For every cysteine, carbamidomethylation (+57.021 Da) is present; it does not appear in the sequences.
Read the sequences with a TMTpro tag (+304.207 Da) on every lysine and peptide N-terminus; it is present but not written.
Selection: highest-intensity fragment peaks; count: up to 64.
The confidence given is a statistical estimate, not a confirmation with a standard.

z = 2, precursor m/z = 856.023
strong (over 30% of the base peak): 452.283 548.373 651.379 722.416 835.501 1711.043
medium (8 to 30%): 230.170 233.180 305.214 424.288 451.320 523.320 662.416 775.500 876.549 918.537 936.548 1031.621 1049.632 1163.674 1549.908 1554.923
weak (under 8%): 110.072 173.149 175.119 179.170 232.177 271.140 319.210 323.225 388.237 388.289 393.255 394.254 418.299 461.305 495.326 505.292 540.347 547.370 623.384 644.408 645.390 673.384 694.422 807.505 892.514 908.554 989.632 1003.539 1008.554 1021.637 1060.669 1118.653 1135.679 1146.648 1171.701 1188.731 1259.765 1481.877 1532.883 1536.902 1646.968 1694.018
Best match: FAQALTINPK
Assignment confidence: confident
Modified residues: only the fixed ones
Elemental formula: C67[13C]14H133N15[15N]4O20
Organism: Python bivittatus
Order not fixed by the main ion series: none
Peak identities: 451.320 -> y1 | 548.373 -> y2 | 662.416 -> y3 | 775.500 -> y4 | 876.549 -> y5 | 989.632 -> y6 | 1060.669 -> y7 | 1188.731 -> y8 | 1259.765 -> y9 | 452.283 -> b1 | 523.320 -> b2 | 651.379 -> b3 | 722.416 -> b4 | 835.501 -> b5 | 936.548 -> b6 | 1049.632 -> b7 | 1163.674 -> b8 | 644.408 -> y3-18 | 645.390 -> y3-17 | 1171.701 -> y8-17 | 918.537 -> b6-18 | 1031.621 -> b7-18 | 1146.648 -> b8-17 | 424.288 -> a1 | 623.384 -> a3 | 694.422 -> a4 | 807.505 -> a5 | 908.554 -> a6 | 1021.637 -> a7 | 1135.679 -> a8 | 1711.043 -> precursor | 271.140 -> int. AQA | 305.214 -> tag ion

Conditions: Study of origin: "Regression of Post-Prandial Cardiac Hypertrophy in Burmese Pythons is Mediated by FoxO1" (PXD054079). Sample: Python bivittatus. Peptides were produced with trypsin as the protease. The spectra were recorded on Q Exactive HF-X. Fragment peaks have been charge-reduced to 1+ wherever their charge could be determined.